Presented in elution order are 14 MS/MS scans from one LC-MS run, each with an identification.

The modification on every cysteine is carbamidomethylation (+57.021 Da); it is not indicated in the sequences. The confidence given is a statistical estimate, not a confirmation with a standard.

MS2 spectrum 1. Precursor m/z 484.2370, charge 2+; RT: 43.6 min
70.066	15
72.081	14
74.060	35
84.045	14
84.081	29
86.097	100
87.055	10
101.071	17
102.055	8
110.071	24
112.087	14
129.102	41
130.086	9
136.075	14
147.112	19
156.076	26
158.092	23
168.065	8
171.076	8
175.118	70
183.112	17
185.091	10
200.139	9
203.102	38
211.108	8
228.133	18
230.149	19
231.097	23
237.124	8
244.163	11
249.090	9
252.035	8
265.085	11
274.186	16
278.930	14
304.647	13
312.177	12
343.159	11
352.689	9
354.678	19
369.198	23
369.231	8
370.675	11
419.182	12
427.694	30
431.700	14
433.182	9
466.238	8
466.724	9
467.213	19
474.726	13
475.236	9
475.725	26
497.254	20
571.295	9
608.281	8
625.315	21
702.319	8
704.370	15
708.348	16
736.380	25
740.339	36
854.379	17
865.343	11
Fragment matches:
| m/z | ion |
|---|---|
| 175.12 | y1 +R |
| 312.18 | y2 +H |
| 369.20 | y3 +G |
| 497.25 | y4 +Q |
| 625.32 | y5 +Q |
| 740.34 | y6 +D |
| 370.68 | y6++ |
| 854.38 | y7 +N |
| 427.69 | y7++ |
| 228.13 | b2 +LN |
| 343.16 | b3 +D |
| 158.09 | y1-NH3 |
| 608.28 | y5-NH3 |
| 304.65 | y5-NH3++ |
| 419.18 | y7-NH3++ |
| 211.11 | b2-NH3 |
| 200.14 | a2 |
| 475.24 | p-H2O++ |
| 475.73 | p-NH3++ |
| 84.05 | immonium Q-NH3 |
| 86.10 | immonium L/I |
| 87.06 | immonium N |
| 101.07 | immonium Q |
| 110.07 | immonium H |
| 112.09 | immonium R-NH3 |
Plausible peptides:
* LNDQQGHR: 99%
Chemical formula: C38H62N16O14; Calculated monoisotopic mass: 966.4631 Da

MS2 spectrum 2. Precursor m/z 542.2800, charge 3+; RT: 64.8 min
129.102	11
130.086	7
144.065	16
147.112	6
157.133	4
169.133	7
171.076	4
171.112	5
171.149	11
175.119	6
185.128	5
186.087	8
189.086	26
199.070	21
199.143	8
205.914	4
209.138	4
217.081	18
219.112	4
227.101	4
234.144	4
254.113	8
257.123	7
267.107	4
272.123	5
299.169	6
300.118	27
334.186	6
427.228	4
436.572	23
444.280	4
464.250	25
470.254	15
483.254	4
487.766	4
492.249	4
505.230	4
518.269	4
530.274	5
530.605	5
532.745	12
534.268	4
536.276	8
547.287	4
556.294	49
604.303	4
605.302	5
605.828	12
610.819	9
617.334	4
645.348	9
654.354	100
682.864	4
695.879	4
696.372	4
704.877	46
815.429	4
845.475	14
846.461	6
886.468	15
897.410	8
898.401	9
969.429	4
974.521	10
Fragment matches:
| m/z | ion |
|---|---|
| 147.11 | y1 +K |
| 234.14 | y2 +S |
| 444.28 | y4 +PL |
| 845.48 | y8 |
| 974.52 | y9 +E |
| 487.77 | y9++ |
| 556.29 | y10++ +H |
| 605.83 | y11++ +V |
| 654.35 | y12++ +P |
| 436.57 | y12+++ |
| 704.88 | y13++ +T |
| 470.25 | y13+++ |
| 217.08 | b2 +DT |
| 129.10 | y1-H2O |
| 130.09 | y1-NH3 |
| 547.29 | y10-H2O++ |
| 645.35 | y12-H2O++ |
| 695.88 | y13-H2O++ |
| 199.07 | b2-H2O |
| 300.12 | b3-H2O |
| 189.09 | a2 |
| 536.28 | p-H2O+++ |
| 267.11 | internal HE |
| 334.19 | internal PVH |
Plausible peptides:
* DTTPVHESASRPLSK: 99%
Chemical formula: C68H113N21O25; Calculated monoisotopic mass: 1623.8216 Da

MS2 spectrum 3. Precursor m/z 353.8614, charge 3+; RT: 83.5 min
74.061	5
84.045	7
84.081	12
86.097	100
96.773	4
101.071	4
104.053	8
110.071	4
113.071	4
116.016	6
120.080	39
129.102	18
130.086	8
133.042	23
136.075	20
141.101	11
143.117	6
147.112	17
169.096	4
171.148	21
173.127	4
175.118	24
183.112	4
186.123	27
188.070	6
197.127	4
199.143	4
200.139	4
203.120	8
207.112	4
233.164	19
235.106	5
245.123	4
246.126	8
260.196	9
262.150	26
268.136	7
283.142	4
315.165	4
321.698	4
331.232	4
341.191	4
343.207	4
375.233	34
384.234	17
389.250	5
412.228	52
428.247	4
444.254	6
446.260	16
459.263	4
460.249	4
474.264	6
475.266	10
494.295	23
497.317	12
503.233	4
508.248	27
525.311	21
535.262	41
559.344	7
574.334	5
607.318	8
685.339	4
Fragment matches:
| m/z | ion |
|---|---|
| 175.12 | y1 +R |
| 262.15 | y2 +S |
| 375.23 | y3 +L |
| 535.26 | y4 +C |
| 268.14 | y4++ |
| 341.19 | b3 +RPS |
| 412.23 | b4 +A |
| 525.31 | b5 +L |
| 685.34 | b6 +C |
| 245.12 | y2-NH3 |
| 384.23 | a4 |
| 497.32 | a5 |
| 86.10 | immonium L/I |
| 133.04 | immonium C(cam) |
Plausible peptides:
* RPSALCLSR: 99%
Chemical formula: C43H78N16O13S; Calculated monoisotopic mass: 1058.5655 Da

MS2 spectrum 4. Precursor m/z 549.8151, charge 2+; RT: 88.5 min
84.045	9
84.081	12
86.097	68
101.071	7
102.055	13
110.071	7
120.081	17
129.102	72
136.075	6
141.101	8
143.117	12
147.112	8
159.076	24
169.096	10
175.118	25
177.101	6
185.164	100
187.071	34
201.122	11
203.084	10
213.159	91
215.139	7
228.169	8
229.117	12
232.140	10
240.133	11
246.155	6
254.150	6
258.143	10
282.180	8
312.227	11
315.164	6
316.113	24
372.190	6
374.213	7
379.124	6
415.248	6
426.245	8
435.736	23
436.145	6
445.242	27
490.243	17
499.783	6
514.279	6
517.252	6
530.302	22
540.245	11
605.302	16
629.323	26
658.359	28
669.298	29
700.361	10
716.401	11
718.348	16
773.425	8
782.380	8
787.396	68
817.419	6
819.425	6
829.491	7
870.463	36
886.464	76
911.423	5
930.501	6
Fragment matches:
| m/z | ion |
|---|---|
| 175.12 | y1 +R |
| 246.16 | y2 +A |
| 374.21 | y3 +Q |
| 530.30 | y5 +GV |
| 658.36 | y6 +Q |
| 787.40 | y7 +E |
| 886.46 | y8 +V |
| 213.16 | b2 +LV |
| 312.23 | b3 +V |
| 185.16 | a2 |
| 201.12 | internal VE-CO |
| 229.12 | internal VE |
| 84.05 | immonium E-H2O |
| 86.10 | immonium L/I |
| 101.07 | immonium Q |
| 102.06 | immonium E |
Plausible peptides:
* LVVEQGVQAR: 99%
Chemical formula: C47H83N15O15; Calculated monoisotopic mass: 1097.6193 Da

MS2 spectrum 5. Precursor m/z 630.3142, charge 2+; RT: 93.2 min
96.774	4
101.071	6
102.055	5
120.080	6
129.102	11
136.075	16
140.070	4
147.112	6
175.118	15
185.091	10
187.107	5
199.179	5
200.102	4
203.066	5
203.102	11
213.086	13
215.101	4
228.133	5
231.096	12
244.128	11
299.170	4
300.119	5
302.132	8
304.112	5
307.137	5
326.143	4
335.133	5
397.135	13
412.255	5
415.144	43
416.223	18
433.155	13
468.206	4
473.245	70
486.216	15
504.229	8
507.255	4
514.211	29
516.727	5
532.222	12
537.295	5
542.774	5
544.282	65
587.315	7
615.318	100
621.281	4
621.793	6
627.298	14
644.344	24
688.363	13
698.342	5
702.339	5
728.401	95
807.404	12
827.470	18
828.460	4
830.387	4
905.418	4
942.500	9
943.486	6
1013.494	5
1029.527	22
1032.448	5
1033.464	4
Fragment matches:
| m/z | ion |
|---|---|
| 175.12 | y1 +R |
| 416.22 | y4 +PGS |
| 473.25 | y5 +G |
| 544.28 | y6 +A |
| 615.32 | y7 +A |
| 728.40 | y8 +L |
| 827.47 | y9 +V |
| 942.50 | y10 +D |
| 1029.53 | y11 +S |
| 231.10 | b2 +ET |
| 433.16 | b4 +SD |
| 532.22 | b5 +V |
| 213.09 | b2-H2O |
| 300.12 | b3-H2O |
| 415.14 | b4-H2O |
| 514.21 | b5-H2O |
| 627.30 | b6-H2O |
| 102.06 | a1 |
| 203.10 | a2 |
| 504.23 | a5 |
| 621.79 | p-NH3++ |
| 187.11 | internal DV-CO |
| 200.10 | internal AAG |
| 203.07 | internal SD |
| 215.10 | internal DV |
| 302.13 | internal SDV |
| 304.11 | internal TSD |
Plausible peptides:
* ETSDVLAAGPGSR: 99%
Chemical formula: C51H86N16O21; Calculated monoisotopic mass: 1258.6153 Da

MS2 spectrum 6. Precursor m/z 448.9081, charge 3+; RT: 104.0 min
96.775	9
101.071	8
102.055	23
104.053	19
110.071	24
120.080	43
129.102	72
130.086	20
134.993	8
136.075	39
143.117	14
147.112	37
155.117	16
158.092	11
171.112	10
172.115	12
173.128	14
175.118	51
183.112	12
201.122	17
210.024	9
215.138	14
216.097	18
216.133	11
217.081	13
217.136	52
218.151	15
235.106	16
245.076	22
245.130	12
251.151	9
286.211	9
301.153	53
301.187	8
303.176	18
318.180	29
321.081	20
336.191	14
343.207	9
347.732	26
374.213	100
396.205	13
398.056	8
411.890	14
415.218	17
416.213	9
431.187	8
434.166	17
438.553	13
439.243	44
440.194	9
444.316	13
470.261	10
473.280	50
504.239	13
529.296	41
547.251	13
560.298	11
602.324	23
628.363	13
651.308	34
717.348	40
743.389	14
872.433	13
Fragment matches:
| m/z | ion |
|---|---|
| 175.12 | y1 +R |
| 303.18 | y2 +Q |
| 374.21 | y3 +A |
| 473.28 | y4 +V |
| 602.32 | y5 +E |
| 717.35 | y6 +D |
| 216.13 | b2 +SK |
| 416.21 | b4 +EA |
| 529.30 | b5 +L |
| 628.36 | b6 +V |
| 743.39 | b7 +D |
| 872.43 | b8 +E |
| 158.09 | y1-NH3 |
| 101.07 | immonium Q |
| 102.06 | immonium E |
Plausible peptides:
* SKEALVDEVAQR: 98%
Chemical formula: C56H97N17O21; Calculated monoisotopic mass: 1343.7045 Da

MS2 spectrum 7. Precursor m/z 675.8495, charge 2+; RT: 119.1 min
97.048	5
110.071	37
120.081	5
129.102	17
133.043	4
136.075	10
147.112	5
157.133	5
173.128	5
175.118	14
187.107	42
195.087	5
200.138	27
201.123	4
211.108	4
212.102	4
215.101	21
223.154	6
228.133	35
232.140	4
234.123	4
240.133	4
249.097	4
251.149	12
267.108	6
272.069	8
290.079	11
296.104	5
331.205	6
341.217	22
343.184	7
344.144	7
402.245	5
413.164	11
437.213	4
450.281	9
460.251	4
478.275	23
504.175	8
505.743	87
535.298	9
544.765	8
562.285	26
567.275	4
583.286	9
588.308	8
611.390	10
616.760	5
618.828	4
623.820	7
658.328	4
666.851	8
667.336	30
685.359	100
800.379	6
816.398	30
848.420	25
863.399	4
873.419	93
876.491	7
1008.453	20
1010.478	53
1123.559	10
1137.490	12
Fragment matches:
| m/z | ion |
|---|---|
| 175.12 | y1 +R |
| 232.14 | y2 +G |
| 331.21 | y3 +V |
| 460.25 | y4 +E |
| 588.31 | y5 +Q |
| 816.40 | y7 +PM |
| 873.42 | y8 +G |
| 437.21 | y8++ |
| 1010.48 | y9 +H |
| 505.74 | y9++ |
| 1123.56 | y10 +L |
| 562.29 | y10++ |
| 618.83 | y11++ +L |
| 228.13 | b2 +NL |
| 341.22 | b3 +L |
| 478.28 | b4 +H |
| 535.30 | b5 +G |
| 211.11 | b2-NH3 |
| 200.14 | a2 |
| 450.28 | a4 |
| 667.34 | p-NH3++ |
| 195.09 | internal HG |
| 223.15 | internal LH-CO |
| 251.15 | internal LH |
| 110.07 | immonium H |
Plausible peptides:
* NLLHGPMQEVGR: 95%
Chemical formula: C57H95N19O17S; Calculated monoisotopic mass: 1349.6874 Da
Another precursor seems to contribute: DVECYPGENLR, charge 2, m/z 676.30; its peaks: b2 215.10, b3 344.14, y3 402.25, b4 504.18, y6 685.36, y7 848.42, y8 1008.45, y9 1137.49

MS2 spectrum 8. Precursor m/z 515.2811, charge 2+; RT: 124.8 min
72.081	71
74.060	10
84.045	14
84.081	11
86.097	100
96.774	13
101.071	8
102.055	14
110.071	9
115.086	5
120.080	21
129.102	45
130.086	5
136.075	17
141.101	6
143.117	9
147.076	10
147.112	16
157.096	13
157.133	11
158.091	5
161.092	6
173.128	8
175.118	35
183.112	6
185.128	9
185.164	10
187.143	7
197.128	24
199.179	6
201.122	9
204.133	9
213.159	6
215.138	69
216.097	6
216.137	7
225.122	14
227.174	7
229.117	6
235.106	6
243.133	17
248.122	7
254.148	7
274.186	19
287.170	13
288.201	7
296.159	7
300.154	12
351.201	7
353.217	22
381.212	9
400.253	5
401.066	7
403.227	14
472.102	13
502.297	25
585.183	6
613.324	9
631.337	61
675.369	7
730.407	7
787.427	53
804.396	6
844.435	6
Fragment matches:
| m/z | ion |
|---|---|
| 175.12 | y1 +R |
| 274.19 | y2 +V |
| 403.23 | y3 +E |
| 502.30 | y4 +V |
| 631.34 | y5 +E |
| 730.41 | y6 +V |
| 787.43 | y7 +G |
| 243.13 | b2 +EL |
| 300.15 | b3 +G |
| 158.09 | y1-NH3 |
| 613.32 | y5-H2O |
| 225.12 | b2-H2O |
| 381.21 | b4-H2O |
| 102.06 | a1 |
| 215.14 | a2 |
| 129.10 | internal GV-CO |
| 157.10 | internal GV |
| 201.12 | internal VE-CO |
| 229.12 | internal VE |
| 72.08 | immonium V |
| 84.05 | immonium E-H2O |
| 86.10 | immonium L/I |
Plausible peptides:
* ELGVEVEVR: 99%
Chemical formula: C44H76N12O16; Calculated monoisotopic mass: 1028.5502 Da

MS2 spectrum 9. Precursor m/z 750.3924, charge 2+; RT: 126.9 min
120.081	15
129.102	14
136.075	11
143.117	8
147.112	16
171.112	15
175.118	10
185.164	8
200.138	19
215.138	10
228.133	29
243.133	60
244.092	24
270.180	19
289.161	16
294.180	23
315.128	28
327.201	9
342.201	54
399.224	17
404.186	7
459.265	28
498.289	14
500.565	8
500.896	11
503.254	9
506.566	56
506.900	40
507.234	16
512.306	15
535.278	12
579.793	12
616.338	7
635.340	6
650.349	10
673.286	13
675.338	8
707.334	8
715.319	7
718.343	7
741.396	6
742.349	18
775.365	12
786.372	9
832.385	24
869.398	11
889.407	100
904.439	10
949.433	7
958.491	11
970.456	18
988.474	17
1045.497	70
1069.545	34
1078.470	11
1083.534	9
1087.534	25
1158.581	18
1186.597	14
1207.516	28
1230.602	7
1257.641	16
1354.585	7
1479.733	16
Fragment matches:
| m/z | ion |
|---|---|
| 147.11 | y1 +K |
| 869.40 | y8 |
| 970.46 | y9 +T |
| 1083.53 | y10 +I |
| 1230.60 | y11 +F |
| 171.11 | b2 +AV |
| 270.18 | b3 +V |
| 129.10 | y1-H2O |
| 143.12 | a2 |
| 120.08 | immonium F |
Plausible peptides:
* AVVFITGVDEHGQK: 90%
Chemical formula: C67H106N18O21; Calculated monoisotopic mass: 1498.7780 Da

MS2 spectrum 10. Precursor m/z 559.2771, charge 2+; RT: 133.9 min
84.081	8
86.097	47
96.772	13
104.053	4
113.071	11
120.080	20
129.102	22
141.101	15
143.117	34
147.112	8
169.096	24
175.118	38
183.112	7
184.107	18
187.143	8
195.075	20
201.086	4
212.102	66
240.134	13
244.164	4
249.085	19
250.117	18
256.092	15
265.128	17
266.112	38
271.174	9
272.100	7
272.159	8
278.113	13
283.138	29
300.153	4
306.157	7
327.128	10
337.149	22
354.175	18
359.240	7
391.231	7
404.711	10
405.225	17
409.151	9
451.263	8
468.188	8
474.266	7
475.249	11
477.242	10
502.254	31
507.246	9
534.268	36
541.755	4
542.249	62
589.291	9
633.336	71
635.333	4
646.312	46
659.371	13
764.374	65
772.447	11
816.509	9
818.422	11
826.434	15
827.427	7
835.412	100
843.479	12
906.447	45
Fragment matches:
| m/z | ion |
|---|---|
| 175.12 | y1 +R |
| 306.16 | y2 +M |
| 405.23 | y3 +V |
| 534.27 | y4 +E |
| 633.34 | y5 +V |
| 764.37 | y6 +M |
| 835.41 | y7 +A |
| 906.45 | y8 +A |
| 502.25 | y9++ +P |
| 212.10 | b2 +NP |
| 283.14 | b3 +A |
| 354.18 | b4 +A |
| 195.08 | b2-NH3 |
| 265.13 | b3-H2O |
| 266.11 | b3-NH3 |
| 337.15 | b4-NH3 |
| 468.19 | b5-NH3 |
| 184.11 | a2 |
| 141.10 | internal PA-CO |
| 169.10 | internal PA |
| 240.13 | internal PAA |
| 104.05 | immonium M |
Plausible peptides:
* NPAAMVEVMR: 99%
Chemical formula: C46H80N14O14S2; Calculated monoisotopic mass: 1116.5420 Da

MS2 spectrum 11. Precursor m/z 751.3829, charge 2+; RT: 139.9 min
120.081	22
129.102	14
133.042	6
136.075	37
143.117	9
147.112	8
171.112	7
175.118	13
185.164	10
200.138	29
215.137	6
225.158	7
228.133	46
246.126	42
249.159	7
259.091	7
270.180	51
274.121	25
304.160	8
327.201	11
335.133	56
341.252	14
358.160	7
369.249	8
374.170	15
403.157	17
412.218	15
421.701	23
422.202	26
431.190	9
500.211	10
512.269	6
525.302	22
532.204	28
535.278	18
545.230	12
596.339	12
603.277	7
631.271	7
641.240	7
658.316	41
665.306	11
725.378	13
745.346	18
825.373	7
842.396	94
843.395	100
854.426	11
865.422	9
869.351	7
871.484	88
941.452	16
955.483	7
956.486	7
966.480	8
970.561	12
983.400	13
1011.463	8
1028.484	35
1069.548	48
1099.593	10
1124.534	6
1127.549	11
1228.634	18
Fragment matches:
| m/z | ion |
|---|---|
| 147.11 | y1 +K |
| 871.48 | y8 |
| 1099.59 | y10 +EV |
| 1228.63 | y11 +E |
| 274.12 | b2 +CL |
| 532.20 | b4 +EE |
| 631.27 | b5 +V |
| 129.10 | y1-H2O |
| 133.04 | a1 |
| 246.13 | a2 |
| 603.28 | a5 |
| 358.16 | internal EEV |
| 512.27 | internal PATIE |
Plausible peptides:
* CLEEVPATIEVNK: 90%
Chemical formula: C64H108N16O23S; Calculated monoisotopic mass: 1500.7494 Da

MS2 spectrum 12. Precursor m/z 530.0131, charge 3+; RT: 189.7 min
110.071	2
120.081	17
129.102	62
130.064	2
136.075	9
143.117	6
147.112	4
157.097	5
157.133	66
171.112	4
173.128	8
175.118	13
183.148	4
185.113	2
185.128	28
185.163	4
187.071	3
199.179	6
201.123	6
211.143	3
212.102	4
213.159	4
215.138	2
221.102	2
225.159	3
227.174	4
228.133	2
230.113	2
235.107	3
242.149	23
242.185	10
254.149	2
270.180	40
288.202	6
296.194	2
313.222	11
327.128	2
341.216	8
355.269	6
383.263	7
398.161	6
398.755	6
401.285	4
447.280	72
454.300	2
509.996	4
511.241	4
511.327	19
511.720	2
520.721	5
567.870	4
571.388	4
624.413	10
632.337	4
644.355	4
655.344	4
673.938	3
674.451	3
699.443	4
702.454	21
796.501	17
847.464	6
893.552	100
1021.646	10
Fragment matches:
| m/z | ion |
|---|---|
| 175.12 | y1 +R |
| 288.20 | y2 +I |
| 401.29 | y3 +L |
| 571.39 | y5 +GL |
| 699.44 | y7 +GA |
| 796.50 | y8 +P |
| 398.76 | y8++ |
| 893.55 | y9 +P |
| 447.28 | y9++ |
| 1021.65 | y10 +K |
| 511.33 | y10++ |
| 567.87 | y11++ +I |
| 624.41 | y12++ +L |
| 673.94 | y13++ +V |
| 702.45 | y14++ +G |
| 185.13 | b2 +AL |
| 242.15 | b3 +G |
| 341.22 | b4 +V |
| 454.30 | b5 +L |
| 157.13 | a2 |
| 313.22 | a4 |
| 129.10 | internal GV-CO |
| 143.12 | internal LG-CO |
| 157.10 | internal GV |
| 171.11 | internal LG |
| 185.16 | internal VL-CO |
| 199.18 | internal LI-CO |
| 213.16 | internal VL |
| 227.17 | internal LI |
| 242.19 | internal IK |
| 270.18 | internal LGV |
| 355.27 | internal LIK |
| 383.26 | internal LGVL |
Plausible peptides:
* ALGVLIKPPGAGLLIR: 99%
Chemical formula: C75H134N20O17; Calculated monoisotopic mass: 1587.0236 Da

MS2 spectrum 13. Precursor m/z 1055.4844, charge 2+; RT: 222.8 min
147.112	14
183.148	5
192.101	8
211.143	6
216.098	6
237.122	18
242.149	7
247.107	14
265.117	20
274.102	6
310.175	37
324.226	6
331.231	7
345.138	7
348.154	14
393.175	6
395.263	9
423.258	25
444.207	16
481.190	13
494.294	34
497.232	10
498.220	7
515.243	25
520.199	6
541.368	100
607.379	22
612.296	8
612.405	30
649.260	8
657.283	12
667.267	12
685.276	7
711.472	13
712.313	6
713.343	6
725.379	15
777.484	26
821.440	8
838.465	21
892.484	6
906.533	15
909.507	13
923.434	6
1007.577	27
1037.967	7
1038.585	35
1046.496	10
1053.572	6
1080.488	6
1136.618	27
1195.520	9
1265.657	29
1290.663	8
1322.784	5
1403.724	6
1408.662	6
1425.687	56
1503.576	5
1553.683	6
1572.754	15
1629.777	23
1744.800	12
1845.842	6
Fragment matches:
| m/z | ion |
|---|---|
| 147.11 | y1 +K |
| 310.18 | y2 +Y |
| 423.26 | y3 +L |
| 494.29 | y4 +A |
| 607.38 | y5 +L |
| 777.48 | y7 +GL |
| 906.53 | y8 +E |
| 1007.58 | y9 +T |
| 1136.62 | y10 +E |
| 1265.66 | y11 +E |
| 1425.69 | y12 +C |
| 713.34 | y12++ |
| 1572.75 | y13 +F |
| 1629.78 | y14 +G |
| 1744.80 | y15 +D |
| 1845.84 | y16 +T |
| 923.43 | y16++ |
| 265.12 | b2 +YT |
| 481.19 | b4 +TD |
| 685.28 | b6 +GF |
| 1503.58 | b13 |
| 1408.66 | y12-NH3 |
| 247.11 | b2-H2O |
| 348.15 | b3-H2O |
| 520.20 | b5-H2O |
| 667.27 | b6-H2O |
| 237.12 | a2 |
| 657.28 | a6 |
| 274.10 | internal TDG |
Plausible peptides:
* YTTDGFCEETEGLLALYK: 99%
Chemical formula: C94H140N20O33S; Calculated monoisotopic mass: 2108.9612 Da

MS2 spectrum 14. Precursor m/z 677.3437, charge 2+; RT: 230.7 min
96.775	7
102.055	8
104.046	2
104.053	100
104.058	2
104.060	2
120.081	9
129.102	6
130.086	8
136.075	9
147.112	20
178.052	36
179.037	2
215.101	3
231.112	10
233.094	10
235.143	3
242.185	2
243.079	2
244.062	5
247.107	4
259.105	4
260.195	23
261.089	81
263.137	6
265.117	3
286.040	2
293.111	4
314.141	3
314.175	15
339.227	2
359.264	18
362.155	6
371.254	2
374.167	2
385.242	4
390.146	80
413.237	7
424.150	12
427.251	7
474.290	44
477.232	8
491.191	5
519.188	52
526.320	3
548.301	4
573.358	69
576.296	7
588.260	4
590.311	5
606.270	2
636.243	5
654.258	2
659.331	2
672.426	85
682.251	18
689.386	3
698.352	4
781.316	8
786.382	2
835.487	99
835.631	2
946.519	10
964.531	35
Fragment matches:
| m/z | ion |
|---|---|
| 147.11 | y1 +K |
| 260.20 | y2 +L |
| 359.26 | y3 +V |
| 474.29 | y4 +D |
| 573.36 | y5 +V |
| 672.43 | y6 +V |
| 835.49 | y7 +Y |
| 964.53 | y8 +E |
| 259.11 | b2 +[Gln->pyro-Glu]-QF |
| 390.15 | b3 +M |
| 519.19 | b4 +E |
| 682.25 | b5 +Y |
| 781.32 | b6 +V |
| 129.10 | y1-H2O |
| 130.09 | y1-NH3 |
| 242.19 | y2-H2O |
| 946.52 | y8-H2O |
| 231.11 | a2 |
| 362.16 | a3 |
| 491.19 | a4 |
| 654.26 | a5 |
| 215.10 | internal VD |
| 233.09 | internal ME-CO |
| 235.14 | internal YV-CO |
| 243.08 | internal ME-H2O |
| 261.09 | internal ME |
| 263.14 | internal YV |
| 265.12 | internal EY-CO |
| 293.11 | internal EY |
| 413.24 | internal VVDV |
| 424.15 | internal MEY |
| 427.25 | internal VDVL |
| 477.23 | internal YVVD |
| 102.06 | immonium E |
| 104.05 | immonium M |
| 120.08 | immonium F |
| 136.08 | immonium Y |
Plausible peptides:
* [Gln->pyro-Glu]-QFMEYVVDVLK: 99%
Chemical formula: C64H96N12O18S; Calculated monoisotopic mass: 1352.6686 Da

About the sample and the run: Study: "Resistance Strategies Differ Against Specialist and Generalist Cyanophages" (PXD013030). The sample: organism: Synechococcus; treatment: cyanophage infection. The protease used was trypsin. Peptides were fragmented with HCD and the spectra were recorded on Q Exactive.